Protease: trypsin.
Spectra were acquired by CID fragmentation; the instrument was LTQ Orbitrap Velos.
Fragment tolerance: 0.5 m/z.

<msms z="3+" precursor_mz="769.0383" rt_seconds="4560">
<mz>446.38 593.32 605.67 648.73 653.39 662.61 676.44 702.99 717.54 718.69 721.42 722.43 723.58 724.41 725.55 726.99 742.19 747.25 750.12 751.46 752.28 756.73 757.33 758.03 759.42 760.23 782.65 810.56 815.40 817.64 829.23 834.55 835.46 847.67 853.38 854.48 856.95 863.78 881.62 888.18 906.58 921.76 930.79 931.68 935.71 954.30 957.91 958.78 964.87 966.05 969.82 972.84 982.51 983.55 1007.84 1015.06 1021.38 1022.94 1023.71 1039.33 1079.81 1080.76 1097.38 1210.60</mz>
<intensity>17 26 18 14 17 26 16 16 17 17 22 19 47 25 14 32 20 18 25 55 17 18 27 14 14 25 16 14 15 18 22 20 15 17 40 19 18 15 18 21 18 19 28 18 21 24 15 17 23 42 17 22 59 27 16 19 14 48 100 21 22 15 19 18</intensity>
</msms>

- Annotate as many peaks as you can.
  446.38 y4
593.32 y5
853.38 y7
982.51 y8
1022.94 y17 2+
662.61 b11 2+
726.99 b12 2+
856.95 b14 2+
930.79 b15 2+
966.05 b16 2+
1023.71 b17 2+
605.67 y10 2+ or b10 2+
1210.60 y10 or b10
854.48 y7 13C
983.55 y8 13C

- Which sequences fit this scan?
  LFTDDRLYADIEEMFADLK, almost certain, 99%

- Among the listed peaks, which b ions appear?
  b11, b12, b14, b15, b16 and b17.

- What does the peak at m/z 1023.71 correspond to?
  Peak at m/z 1023.71, assigned b17 2+: the first 17 residues (LFTDDRLYADIEEMFAD), charge 2+.

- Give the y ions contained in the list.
  y4, y5, y7, y8 and y17.